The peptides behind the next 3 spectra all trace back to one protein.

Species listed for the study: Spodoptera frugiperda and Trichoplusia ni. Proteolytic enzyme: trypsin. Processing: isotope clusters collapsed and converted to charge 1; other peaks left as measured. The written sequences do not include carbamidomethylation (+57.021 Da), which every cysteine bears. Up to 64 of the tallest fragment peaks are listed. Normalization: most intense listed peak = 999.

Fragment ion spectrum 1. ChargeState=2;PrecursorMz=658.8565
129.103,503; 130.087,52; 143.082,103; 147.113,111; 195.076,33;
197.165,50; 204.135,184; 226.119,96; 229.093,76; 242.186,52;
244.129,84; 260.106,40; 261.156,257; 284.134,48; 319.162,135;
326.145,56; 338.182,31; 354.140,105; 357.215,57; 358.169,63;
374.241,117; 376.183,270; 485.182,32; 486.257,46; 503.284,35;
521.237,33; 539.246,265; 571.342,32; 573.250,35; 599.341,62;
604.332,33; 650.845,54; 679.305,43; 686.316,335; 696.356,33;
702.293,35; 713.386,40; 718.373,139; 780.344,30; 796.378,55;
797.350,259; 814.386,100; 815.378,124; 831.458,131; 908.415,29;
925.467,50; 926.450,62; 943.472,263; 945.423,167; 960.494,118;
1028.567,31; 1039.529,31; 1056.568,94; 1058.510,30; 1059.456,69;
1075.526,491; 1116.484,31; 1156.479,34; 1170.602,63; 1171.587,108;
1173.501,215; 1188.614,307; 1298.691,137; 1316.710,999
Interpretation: KLDELNTEINK
Assignment confidence: 99%
Annotated peaks:
m/z 129.103: y1-H2O+
m/z 130.087: y1-NH3+
m/z 147.113: y1+
m/z 242.186: b2+
m/z 244.129: y2-NH3+
m/z 261.156: y2+
m/z 357.215: b3+
m/z 374.241: y3+
m/z 486.257: b4+
m/z 503.284: y4+
m/z 571.342: a5+
m/z 599.341: b5+
m/z 604.332: y5+
m/z 696.356: b6-NH3+
m/z 713.386: b6+
m/z 718.373: y6+
m/z 831.458: y7+
m/z 925.467: b8-H2O+
m/z 926.450: b8-NH3+
m/z 943.472: b8+
m/z 960.494: y8+
m/z 1028.567: a9+
m/z 1039.529: b9-NH3+
m/z 1056.568: b9+
m/z 1058.510: y9-NH3+
m/z 1075.526: y9+
m/z 1170.602: b10+
m/z 1171.587: y10-NH3+
m/z 1188.614: y10+
m/z 1316.710: precursor+

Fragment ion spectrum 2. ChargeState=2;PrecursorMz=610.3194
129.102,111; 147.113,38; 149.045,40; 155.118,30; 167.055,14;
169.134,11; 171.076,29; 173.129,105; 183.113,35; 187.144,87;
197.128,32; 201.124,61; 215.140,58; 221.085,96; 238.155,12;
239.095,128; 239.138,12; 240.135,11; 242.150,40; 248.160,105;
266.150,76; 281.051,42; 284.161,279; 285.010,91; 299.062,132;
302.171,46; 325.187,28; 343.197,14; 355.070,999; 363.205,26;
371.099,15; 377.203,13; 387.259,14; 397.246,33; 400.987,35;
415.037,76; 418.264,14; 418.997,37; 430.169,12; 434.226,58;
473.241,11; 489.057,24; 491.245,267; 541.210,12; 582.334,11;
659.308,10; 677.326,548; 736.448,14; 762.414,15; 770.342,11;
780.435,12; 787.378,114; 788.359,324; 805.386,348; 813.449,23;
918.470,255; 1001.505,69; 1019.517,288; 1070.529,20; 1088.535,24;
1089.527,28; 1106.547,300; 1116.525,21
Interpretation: LSTLQWGGETK
Assignment confidence: 99%
Annotated peaks:
m/z 129.102: y1-H2O+
m/z 147.113: y1+
m/z 173.129: a2+
m/z 183.113: b2-H2O+
m/z 187.144: internal TL-CO
m/z 197.128: internal TL-H2O
m/z 201.124: b2+
m/z 215.140: internal TL
m/z 242.150: internal LQ
m/z 248.160: y2+
m/z 284.161: b3-H2O+
m/z 302.171: b3+
m/z 325.187: internal TLQ-H2O
m/z 343.197: internal TLQ
m/z 377.203: y3+
m/z 397.246: b4-H2O+
m/z 434.226: y4+
m/z 473.241: y5-H2O+
m/z 491.245: y5+
m/z 677.326: y6+
m/z 787.378: y7-H2O+
m/z 788.359: y7-NH3+
m/z 805.386: y7+
m/z 918.470: y8+
m/z 1001.505: y9-H2O+
m/z 1019.517: y9+
m/z 1088.535: y10-H2O+
m/z 1089.527: y10-NH3+
m/z 1106.547: y10+

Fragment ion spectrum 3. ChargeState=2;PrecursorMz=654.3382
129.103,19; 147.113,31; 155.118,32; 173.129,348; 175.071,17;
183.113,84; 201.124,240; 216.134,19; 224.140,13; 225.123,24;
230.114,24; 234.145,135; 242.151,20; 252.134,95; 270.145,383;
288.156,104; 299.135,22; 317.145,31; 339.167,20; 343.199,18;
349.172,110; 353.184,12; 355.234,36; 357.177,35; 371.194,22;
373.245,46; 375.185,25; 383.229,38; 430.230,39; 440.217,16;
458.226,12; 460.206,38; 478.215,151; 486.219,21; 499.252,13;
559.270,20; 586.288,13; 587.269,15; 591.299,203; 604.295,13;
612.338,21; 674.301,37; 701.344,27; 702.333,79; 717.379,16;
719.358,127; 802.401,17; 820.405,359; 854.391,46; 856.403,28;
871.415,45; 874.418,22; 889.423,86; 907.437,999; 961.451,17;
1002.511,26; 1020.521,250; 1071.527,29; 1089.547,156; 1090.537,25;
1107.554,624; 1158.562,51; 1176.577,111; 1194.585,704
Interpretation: ISSLSTQLEDSK
Assignment confidence: 99%
Annotated peaks:
m/z 129.103: y1-H2O+
m/z 147.113: y1+
m/z 173.129: a2+
m/z 175.071: internal SS
m/z 183.113: b2-H2O+
m/z 201.124: b2+
m/z 216.134: y2-H2O+
m/z 230.114: internal TQ
m/z 234.145: y2+
m/z 242.151: internal QL
m/z 270.145: b3-H2O+
m/z 288.156: b3+
m/z 299.135: internal STQ-H2O
m/z 317.145: internal STQ
m/z 343.199: internal TQL
m/z 349.172: y3+
m/z 353.184: internal QLE-H2O
m/z 371.194: internal QLE
m/z 375.185: internal SSLS
m/z 383.229: b4-H2O+
m/z 430.230: internal LSTQ
m/z 460.206: y4-H2O+
m/z 478.215: y4+
m/z 486.219: internal QLED
m/z 591.299: y5+
m/z 701.344: y6-H2O+
m/z 702.333: y6-NH3+
m/z 717.379: b7+
m/z 719.358: y6+
m/z 802.401: y7-H2O+
m/z 820.405: y7+
m/z 889.423: y8-H2O+
m/z 907.437: y8+
m/z 1002.511: y9-H2O+
m/z 1020.521: y9+
m/z 1089.547: y10-H2O+
m/z 1090.537: y10-NH3+
m/z 1107.554: y10+
m/z 1176.577: y11-H2O+
m/z 1194.585: y11+

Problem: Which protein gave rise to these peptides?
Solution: Protein lava lamp-like (LOC113508037, A0A7E5X0V2, Trichoplusia ni).